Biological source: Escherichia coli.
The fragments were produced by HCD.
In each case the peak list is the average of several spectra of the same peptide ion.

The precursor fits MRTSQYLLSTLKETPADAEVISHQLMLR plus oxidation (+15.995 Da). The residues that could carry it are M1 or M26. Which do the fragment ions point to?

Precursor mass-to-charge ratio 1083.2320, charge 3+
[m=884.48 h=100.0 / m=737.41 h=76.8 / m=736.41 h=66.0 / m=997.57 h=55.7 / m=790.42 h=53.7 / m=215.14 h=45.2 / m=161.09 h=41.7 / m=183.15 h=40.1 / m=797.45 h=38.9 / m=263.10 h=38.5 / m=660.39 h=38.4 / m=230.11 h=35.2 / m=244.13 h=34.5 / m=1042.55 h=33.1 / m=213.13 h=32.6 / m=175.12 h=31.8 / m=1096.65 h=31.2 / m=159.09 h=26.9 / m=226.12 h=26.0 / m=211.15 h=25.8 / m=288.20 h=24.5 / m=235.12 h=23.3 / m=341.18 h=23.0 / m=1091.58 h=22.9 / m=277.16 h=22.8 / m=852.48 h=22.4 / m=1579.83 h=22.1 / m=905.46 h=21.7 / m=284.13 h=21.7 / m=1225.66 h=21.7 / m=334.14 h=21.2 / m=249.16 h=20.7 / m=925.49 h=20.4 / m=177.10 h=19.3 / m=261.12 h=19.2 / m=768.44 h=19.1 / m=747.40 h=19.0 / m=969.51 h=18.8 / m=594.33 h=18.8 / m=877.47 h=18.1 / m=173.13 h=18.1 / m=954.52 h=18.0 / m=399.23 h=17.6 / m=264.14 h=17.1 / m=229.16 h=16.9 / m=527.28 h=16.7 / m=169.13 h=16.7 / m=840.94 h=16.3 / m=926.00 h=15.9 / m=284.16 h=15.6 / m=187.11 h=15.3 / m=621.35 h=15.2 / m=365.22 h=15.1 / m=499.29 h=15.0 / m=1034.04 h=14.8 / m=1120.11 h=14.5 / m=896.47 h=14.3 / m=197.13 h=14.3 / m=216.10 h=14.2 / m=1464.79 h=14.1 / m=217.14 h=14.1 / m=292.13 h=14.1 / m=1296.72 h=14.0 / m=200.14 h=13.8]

With the modification at M1, the peptide reads M(ox)RTSQYLLSTLKETPADAEVISHQLMLR. Putting the modification on M1 matches y(14)++ at 790.42, y(7) at 884.48 and y(8) at 997.57; putting it on M26 does not.

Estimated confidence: near certain, 99%
Peak assignments: 175.12 y(1), 284.13 int PAD, 288.20 y(2), 399.23 y(6)++, 499.29 y(8)++, 660.39 y(5), 790.42 y(14)++, 797.45 y(6), 840.94 y(15)++, 884.48 y(7), 896.47 y(16)-H2O++, 905.46 y(16)++, 969.51 y(17)++, 997.57 y(8), 1096.65 y(9), 1120.11 y(20)++, 1296.72 y(11), 1464.79 y(13)-H2O, 1579.83 y(14)